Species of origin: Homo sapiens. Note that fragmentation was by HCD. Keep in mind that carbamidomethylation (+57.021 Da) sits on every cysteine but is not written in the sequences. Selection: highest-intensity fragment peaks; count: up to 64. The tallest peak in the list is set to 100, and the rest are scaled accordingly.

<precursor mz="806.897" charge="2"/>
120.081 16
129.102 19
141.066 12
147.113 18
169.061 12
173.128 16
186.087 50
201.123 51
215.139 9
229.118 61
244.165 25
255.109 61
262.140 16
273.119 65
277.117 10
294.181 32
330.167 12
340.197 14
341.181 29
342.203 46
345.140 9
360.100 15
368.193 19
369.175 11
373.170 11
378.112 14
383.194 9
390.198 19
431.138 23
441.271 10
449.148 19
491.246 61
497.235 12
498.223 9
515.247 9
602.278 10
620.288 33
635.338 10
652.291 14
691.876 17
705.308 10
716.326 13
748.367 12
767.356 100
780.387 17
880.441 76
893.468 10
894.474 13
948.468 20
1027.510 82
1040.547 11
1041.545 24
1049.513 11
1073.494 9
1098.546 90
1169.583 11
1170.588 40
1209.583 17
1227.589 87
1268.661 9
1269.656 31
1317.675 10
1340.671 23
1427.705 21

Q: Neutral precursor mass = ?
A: 1611.779 Da, found by subtracting 1.00728 from the m/z and multiplying the difference by 2.

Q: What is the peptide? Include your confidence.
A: ANSLEAFIFETQDK [99%]

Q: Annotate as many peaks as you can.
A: y1 +K = 147.113, y2 +D = 262.140, y3 +Q = 390.198, y4 +T = 491.246, y5 +E = 620.288, y6 +F = 767.356, y7 +I = 880.441, y8 +F = 1027.510, y9 +A = 1098.546, y10 +E = 1227.589, y11 +L = 1340.671, y12 +S = 1427.705, b2 +AN = 186.087, b3 +S = 273.119, b5 +LE = 515.247, y1-H2O = 129.102, y3-NH3 = 373.170, y5-H2O = 602.278, y10-H2O = 1209.583, b2-NH3 = 169.061, b3-H2O = 255.109, b4-H2O = 368.193, b4-NH3 = 369.175, b5-H2O = 497.235, b5-NH3 = 498.223, b7-NH3 = 716.326, internal SL-CO = 173.128, internal SL = 201.123, internal FE = 277.117, internal SLE = 330.167, internal TQD = 345.140, F immonium = 120.081
Likely interfering peptide: DIIVEFIKNEDFK/2 at m/z 805.43, with b2 = 229.118, y2 = 294.181, b3 = 342.203, b4 = 441.271, y5 = 652.291, y6 = 780.387, y7 = 893.468, y8 = 1040.547, y9 = 1169.583